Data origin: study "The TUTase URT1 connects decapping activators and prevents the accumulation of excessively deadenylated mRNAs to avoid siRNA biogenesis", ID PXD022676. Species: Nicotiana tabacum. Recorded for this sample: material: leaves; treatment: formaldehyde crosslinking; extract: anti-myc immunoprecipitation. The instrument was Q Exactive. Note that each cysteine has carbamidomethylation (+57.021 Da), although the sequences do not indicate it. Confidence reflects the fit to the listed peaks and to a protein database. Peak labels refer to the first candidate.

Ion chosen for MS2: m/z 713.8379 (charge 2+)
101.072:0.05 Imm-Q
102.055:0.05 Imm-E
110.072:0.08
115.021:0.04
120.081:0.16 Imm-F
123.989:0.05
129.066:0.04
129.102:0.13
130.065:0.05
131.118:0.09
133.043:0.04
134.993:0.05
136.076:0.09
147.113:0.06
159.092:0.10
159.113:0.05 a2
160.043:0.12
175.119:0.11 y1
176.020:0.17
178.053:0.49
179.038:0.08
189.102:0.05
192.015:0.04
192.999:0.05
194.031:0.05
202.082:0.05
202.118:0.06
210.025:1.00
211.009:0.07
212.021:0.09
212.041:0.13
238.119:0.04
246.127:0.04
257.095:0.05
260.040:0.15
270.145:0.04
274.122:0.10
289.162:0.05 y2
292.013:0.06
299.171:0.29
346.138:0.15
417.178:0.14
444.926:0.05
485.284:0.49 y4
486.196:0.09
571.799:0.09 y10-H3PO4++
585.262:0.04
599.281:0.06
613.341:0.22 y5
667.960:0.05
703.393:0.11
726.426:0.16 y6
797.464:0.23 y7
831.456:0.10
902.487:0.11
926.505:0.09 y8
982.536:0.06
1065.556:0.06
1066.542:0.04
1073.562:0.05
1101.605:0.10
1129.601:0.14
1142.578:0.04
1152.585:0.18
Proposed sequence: VSS[Phospho]FEALQPVNR
Confidence: favoured, 80%
Alternative assignments: VS[Phospho]SFEALQPVNR - outside chance, 20%
Observed mass: 1425.661 Da